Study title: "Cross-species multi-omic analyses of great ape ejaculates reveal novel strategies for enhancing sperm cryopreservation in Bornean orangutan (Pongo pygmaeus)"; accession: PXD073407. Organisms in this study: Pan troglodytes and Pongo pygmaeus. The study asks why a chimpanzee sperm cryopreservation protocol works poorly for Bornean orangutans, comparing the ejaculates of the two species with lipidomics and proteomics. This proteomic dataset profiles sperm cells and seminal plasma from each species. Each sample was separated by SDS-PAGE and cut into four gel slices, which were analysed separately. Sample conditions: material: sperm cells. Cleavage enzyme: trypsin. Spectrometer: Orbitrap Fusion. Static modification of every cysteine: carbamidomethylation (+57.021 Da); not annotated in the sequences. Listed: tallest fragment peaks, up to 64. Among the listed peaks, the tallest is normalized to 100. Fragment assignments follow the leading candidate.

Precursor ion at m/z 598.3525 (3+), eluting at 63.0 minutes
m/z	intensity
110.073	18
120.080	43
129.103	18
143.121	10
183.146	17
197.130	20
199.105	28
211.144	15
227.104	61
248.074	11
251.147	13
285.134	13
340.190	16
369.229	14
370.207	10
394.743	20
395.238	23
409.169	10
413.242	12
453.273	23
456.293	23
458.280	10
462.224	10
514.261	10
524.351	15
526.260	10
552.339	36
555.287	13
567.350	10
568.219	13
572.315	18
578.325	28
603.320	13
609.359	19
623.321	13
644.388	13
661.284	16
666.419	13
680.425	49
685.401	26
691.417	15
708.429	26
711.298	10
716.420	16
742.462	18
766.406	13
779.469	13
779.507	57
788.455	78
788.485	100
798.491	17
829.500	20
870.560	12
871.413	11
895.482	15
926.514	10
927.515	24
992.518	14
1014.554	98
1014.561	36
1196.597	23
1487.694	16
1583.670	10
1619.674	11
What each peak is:
- y5, 578.325
- y6 +L, 691.417
- y7 +P, 788.455
- y7^2, 394.743
- y9 +PE, 1014.561
- b5, 567.350
- b6 +L, 680.425
- b7 +V, 779.507
- y1-H2O, 129.103
- b2-NH3, 211.144
- internal-PELL, 453.273
- internal-PELLV, 552.339
- immonium F, 120.080
Peptide matches: {"VKPELLVPEPLFQGVK": 0.90}
Modified residues: none
Calculated mass: 1792.0499 Da
Error: -7.9 ppm
Measured neutral mass: 1792.036 Da